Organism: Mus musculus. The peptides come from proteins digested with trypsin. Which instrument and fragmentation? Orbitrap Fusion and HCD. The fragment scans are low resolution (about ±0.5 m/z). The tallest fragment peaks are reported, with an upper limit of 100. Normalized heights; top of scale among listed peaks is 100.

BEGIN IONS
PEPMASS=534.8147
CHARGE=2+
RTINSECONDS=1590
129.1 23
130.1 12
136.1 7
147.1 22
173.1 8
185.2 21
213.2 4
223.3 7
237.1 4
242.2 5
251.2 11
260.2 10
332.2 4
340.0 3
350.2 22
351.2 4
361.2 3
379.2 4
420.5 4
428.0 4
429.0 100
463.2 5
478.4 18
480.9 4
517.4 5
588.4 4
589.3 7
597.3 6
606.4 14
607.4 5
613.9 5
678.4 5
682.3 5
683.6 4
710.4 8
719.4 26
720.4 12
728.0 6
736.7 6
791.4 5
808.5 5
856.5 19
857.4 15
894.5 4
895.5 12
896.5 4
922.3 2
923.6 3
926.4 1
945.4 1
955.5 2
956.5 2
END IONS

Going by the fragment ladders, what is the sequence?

The precursor's neutral mass is 1067.615 Da, given m/z 534.8147 and charge 2+.

Start at 19.018 (water plus a proton) and follow the y series from the C-terminus:
y1 147.1: +128.1 = K/Q
y2 260.2: +113.1 = L/I
y ion 606.4: +346.2 = a gap that this step does not resolve
y ion 719.4: +113.0 = L/I
y ion 856.5: +137.1 = H
y ion 955.5: +99.0 = V
Final y -> MH+: 113.1 = L/I

b ions read from the N-terminal end; the starting point is a proton (1.007):
b2 213.2: +212.2 = possibly D + P, or L/I + V (order not shown)
b3 350.2: +137.0 = H
b4 463.2: +113.0 = L/I
b6 678.4: +215.2 = possibly K/Q + S, or N + T (order not shown)
From the last b ion to the whole peptide (MH+, less water): 372.2 = tentatively W + W

Between the cleavages of b 678.4 and y 260.2, by the precursor mass: 131.0 = M

Putting the steps together: LVHL[gap 215.2]ML(K/Q). This is not a full sequence. Read L as L or I.

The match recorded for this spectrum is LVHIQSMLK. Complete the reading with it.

- QS: calculated 215.091, observed 215.2
Whole peptide: calculated 1067.616 Da, measured 1067.615.

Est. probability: 99%
Fragment annotation: 129.1: y1-H2O, 147.1: y1, 185.2: a2, 213.2: b2, 242.2: y2-H2O, 260.2: y2, 332.2: b3-H2O, 350.2: b3, 351.2: b3 13C, 429.0: y7^2, 463.2: b4, 478.4: y4 or y8^2, 588.4: y5-H2O, 589.3: y5-NH3, 606.4: y5, 607.4: y5 13C, 678.4: b6, 719.4: y6, 720.4: y6 13C, 791.4: b7-H2O, 856.5: y7, 894.5: a8, 955.5: y8